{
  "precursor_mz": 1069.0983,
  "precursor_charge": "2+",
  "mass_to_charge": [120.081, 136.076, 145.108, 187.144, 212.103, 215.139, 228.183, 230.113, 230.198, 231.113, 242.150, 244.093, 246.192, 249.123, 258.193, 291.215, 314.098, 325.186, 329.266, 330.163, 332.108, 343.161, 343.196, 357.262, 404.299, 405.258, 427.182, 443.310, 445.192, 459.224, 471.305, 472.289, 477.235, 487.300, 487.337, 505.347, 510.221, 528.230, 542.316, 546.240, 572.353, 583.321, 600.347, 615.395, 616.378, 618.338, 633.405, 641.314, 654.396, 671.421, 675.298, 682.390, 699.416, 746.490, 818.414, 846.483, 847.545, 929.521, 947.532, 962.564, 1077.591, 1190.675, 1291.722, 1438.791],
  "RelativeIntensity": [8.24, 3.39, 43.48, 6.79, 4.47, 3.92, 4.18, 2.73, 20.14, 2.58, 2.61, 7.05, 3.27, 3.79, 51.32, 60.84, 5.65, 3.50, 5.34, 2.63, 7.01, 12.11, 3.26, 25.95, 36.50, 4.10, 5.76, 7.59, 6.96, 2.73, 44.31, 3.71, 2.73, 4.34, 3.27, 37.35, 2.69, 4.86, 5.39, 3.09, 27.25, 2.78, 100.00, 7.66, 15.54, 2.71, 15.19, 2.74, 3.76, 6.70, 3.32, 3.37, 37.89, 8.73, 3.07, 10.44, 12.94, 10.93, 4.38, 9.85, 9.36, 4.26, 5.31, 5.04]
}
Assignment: [+144.1021]-LVNEVFTIDDTLQTLK[+144.1021] (99%)
Theoretical neutral mass: 2136.1922 Da
Precursor error: -4.7 ppm
Bond coverage: 15 of 15
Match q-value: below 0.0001
Species: Mus musculus
Precursor neutral mass: 2136.182 Da
Order not fixed by the main ion series: none
Annotated peaks: imm(F) at 120.081 | tag ion at 145.108 | int TI-CO at 187.144 | int QT-H2O at 212.103 | int TI at 215.139 | int QT at 230.113 | a1 at 230.198 | int FT-H2O at 231.113 | int LQ at 242.150 | int NE at 244.093 | int FT at 249.123 | b1 at 258.193 | y1 at 291.215 | int DDT-H2O at 314.098 | int TLQ-H2O at 325.186 | a2 at 329.266 | int DDT at 332.108 | int VNE at 343.161 | int TLQ at 343.196 | b2 at 357.262 | y2 at 404.299 | a3 at 443.310 | int TIDD at 445.192 | b3 at 471.305 | int EVFT at 477.235 | y3-H2O at 487.337 | y3 at 505.347 | a4 at 572.353 | b4-NH3 at 583.321 | b4 at 600.347 | y4-H2O at 615.395 | y4-NH3 at 616.378 | y4 at 633.405 | a5 at 671.421 | b5-NH3 at 682.390 | b5 at 699.416 | y5 at 746.490 | b6 at 846.483 | y6 at 847.545 | b7-H2O at 929.521 | b7 at 947.532 | y7 at 962.564 | y8 at 1077.591 | y9 at 1190.675 | y10 at 1291.722 | y11 at 1438.791

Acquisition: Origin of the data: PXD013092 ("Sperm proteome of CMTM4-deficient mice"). Biological source: Mus musculus. Digestion enzyme: trypsin. The data come from Q Exactive.